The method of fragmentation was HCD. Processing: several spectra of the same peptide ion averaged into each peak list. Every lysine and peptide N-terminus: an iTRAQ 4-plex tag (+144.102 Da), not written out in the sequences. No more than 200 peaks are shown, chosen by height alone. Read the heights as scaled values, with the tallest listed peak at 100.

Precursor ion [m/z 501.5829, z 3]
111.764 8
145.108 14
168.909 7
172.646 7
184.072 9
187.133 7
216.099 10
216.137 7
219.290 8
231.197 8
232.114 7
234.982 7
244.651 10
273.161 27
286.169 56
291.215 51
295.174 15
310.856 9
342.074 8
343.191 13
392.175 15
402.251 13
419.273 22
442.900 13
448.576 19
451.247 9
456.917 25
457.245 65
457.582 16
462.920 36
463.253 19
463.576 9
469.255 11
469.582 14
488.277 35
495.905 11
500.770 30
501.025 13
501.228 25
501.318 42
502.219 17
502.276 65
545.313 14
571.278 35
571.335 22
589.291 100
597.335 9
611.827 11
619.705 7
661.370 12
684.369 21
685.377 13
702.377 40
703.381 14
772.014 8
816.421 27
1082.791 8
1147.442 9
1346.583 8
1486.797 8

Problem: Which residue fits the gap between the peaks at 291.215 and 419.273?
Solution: It works out to 128.058, which fits glutamine (Q) (residue mass 128.059).

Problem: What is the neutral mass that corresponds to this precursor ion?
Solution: M = (m/z − 1.00728) × 3 = 1501.727 Da.

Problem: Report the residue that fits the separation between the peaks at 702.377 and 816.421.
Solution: The match is asparagine (N): gap 114.044, residue mass 114.043.

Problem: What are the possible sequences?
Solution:
- IDDTLNTS[+79.9663]QK, 0.98

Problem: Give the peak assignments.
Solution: 291.215 y1; 419.273 y2; 589.291 b4; 702.377 b5; 816.421 b6; 402.251 y2-NH3; 244.651 y3-H3PO4++; 295.174 y4-H3PO4++; 392.175 y5-H2O++; 571.278 b4-H2O; 684.369 b5-H2O; 495.905 prec-NH3+++; 216.099 int NT; 145.108 intact tag; 685.377 b5-H2O isotope; 703.381 b5 isotope